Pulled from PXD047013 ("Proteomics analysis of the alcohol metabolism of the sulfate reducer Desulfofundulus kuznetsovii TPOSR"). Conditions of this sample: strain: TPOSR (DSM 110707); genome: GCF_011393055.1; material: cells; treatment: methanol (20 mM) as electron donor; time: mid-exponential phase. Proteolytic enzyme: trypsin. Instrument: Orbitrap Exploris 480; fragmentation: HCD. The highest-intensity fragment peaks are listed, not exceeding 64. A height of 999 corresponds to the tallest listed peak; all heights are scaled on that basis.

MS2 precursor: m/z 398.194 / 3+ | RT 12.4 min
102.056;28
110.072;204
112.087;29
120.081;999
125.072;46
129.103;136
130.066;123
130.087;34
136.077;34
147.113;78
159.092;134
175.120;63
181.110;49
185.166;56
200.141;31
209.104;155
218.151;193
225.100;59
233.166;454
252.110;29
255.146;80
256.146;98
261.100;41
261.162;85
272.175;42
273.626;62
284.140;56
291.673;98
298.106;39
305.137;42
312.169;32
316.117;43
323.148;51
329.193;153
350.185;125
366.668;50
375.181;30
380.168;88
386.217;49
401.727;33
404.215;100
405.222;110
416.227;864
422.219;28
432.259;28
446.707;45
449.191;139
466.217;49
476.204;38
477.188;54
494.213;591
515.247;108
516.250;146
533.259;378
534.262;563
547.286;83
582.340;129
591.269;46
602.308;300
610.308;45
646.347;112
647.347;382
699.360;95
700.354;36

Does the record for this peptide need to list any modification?
No.

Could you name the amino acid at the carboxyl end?
Residue: arginine (R).

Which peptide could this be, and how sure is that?
* HANGNPWSGPR, probability 0.99

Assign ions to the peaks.
y4 (416.227) | b5 (494.213) | y5 (602.308) | H immonium (110.072) | b2 (209.104) | y3 (329.193) | W immonium (159.092) | y6(2+) (350.185) | y6 (699.360) | b4 (380.168) | y2-NH3 (255.146) | y1 (175.120) | b5-NH3 (477.188) | b3 (323.148) | a2 (181.110) | a5 (466.217) | b6 (591.269) | b3-H2O (305.137) | y2 (272.175) | b5-H2O (476.204) | y3-NH3 (312.169) | R-NH3 immonium (112.087)

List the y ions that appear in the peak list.
y1, y2, y3, y4, y5 and y6.

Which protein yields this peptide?
4Fe-4S dicluster domain-containing protein (GFC01_09865, A0A6N7IRM0, Desulfofundulus thermobenzoicus), residues 118 to 128 (not unique: other genes encoding it, 1).

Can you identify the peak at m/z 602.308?
The m/z 602.308 peak is y5, meaning the last 5 residues (WSGPR), charge 1+.